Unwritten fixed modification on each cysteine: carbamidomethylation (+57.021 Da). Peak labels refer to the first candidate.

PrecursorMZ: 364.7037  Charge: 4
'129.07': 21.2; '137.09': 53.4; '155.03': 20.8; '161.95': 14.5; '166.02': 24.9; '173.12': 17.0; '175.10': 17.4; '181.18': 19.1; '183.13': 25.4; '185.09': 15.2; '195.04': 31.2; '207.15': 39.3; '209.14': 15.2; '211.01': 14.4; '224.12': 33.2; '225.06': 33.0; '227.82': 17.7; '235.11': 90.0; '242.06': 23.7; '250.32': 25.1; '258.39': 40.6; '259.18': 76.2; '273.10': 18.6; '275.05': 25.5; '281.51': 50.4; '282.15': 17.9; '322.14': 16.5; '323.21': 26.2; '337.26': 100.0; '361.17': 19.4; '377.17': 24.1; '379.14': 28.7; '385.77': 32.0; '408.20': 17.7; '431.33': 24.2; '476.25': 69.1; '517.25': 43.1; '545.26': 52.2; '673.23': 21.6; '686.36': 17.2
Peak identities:
- y1, 155.03
- y2, 242.06
- y3, 379.14
- y4, 476.25
- y6, 686.36
- b2, 224.12
- b4, 408.20
- b5, 545.26
- b5++, 273.10
- b6, 673.23
- b6++, 337.26
- b7++, 385.77
- y1-H2O, 137.09
- y3-H2O, 361.17
Proposed peptide: GR[+10.0083]PSHQPPLPHSK[+8.0142] [0.99]
Modified residues: a heavy SILAC label on R2 and a heavy SILAC label on K13 | Calculated monoisotopic mass: 1454.7861 Da | Precursor mass error: -0.3 ppm | Cleavages seen: 9 of 12 | Protein match: Ankyrin repeat and SAM domain-containing protein 6 (ANKS6, Q68DC2) | Species: Homo sapiens | Observed mass: 1454.786 Da | Residues the ladder does not order: G1-R2, P3-S4, P8-L9

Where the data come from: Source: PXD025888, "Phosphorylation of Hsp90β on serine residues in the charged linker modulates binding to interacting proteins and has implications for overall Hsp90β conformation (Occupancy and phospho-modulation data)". The sample is from Homo sapiens. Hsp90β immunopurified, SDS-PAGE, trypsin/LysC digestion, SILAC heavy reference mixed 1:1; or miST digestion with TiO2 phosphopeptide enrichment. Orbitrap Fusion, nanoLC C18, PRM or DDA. These spectra were measured on Orbitrap Fusion. Fragment tolerance: 0.5 m/z.